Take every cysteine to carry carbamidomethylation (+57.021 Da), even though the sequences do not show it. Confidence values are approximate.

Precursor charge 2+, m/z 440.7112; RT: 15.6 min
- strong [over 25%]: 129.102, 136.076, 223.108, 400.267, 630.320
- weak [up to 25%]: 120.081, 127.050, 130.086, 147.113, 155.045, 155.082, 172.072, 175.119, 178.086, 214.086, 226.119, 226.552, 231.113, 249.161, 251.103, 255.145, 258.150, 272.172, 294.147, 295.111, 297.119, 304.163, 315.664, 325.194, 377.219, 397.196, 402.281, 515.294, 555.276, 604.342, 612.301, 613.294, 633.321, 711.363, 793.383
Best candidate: SYDDKPR
Match probability: 0.99
Modified residues: none | Elemental formula: C37H57N11O14 | Monoisotopic mass: 879.4086 Da | Precursor error: -0.9 ppm | Bond coverage: 6 of 6 | Protein's organism: Fervidobacterium pennivorans | Precursor neutral mass: 879.408 Da | Residues whose order the peaks leave open: none
Peak assignments: a2 (223.108) | y5 (630.320) | imm Y (136.076) | y3 (400.267) | y4 (515.294) | y2 (272.172) | y1 (175.119) | y6^2 (397.196) | b2 (251.103) | y5^2 (315.664) | y5-NH3 (613.294) | y4^2 (258.150) | y6 (793.383) | y2-NH3 (255.145)

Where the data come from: The biological source of the sample is Fervidobacterium pennivorans DSM 9078. Sample details: strain: DSM 9078; genome: CP003260. Digestion: trypsin. Spectrometer: Orbitrap Exploris 480.